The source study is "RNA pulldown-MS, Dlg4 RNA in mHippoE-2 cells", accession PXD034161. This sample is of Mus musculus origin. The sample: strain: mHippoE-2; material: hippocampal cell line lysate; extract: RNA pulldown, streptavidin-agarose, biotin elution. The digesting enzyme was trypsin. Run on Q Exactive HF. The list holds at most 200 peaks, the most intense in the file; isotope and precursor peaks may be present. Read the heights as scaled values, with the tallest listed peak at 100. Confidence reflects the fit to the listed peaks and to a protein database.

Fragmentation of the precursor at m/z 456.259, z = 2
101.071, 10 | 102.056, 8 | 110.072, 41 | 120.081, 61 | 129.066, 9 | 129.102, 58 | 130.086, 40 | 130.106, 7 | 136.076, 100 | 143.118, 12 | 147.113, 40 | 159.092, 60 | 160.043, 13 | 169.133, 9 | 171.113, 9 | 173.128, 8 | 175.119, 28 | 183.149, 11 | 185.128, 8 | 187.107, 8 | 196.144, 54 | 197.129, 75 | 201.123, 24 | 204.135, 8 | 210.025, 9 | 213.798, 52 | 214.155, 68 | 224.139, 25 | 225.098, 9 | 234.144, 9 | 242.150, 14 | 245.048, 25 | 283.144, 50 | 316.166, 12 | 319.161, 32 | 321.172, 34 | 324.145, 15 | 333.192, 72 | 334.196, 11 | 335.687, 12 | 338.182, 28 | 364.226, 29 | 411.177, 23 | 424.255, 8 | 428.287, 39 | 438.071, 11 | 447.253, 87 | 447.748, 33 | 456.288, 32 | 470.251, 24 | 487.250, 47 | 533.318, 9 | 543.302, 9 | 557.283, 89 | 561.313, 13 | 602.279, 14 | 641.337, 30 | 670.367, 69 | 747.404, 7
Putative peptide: QIISHWK
Probability: 99%
Monoisotopic mass: 910.5025 Da | Bond coverage: 5 of 6 | Measured neutral mass: 910.503 Da | Residues whose order the peaks leave open: Q1-I2
Peak assignments: 101.071: a1, 110.072: immonium H, 129.102: y1-18, 130.086: y1-17, 130.106: y1-18 13C, 147.113: y1, 159.092: immonium W, 173.128: int IS-28, 201.123: int IS, 214.155: a2, 224.139: b2-18, 225.098: int SH, 242.150: b2, 316.166: y2-17, 324.145: int HW, 333.192: y2, 334.196: y2 13C, 335.687: y5^2, 338.182: int ISH, 411.177: int SHW, 424.255: b4-18, 447.253: precursor-18^2, 447.748: precursor-17^2, 470.251: y3, 557.283: y4, 561.313: b5-18, 670.367: y5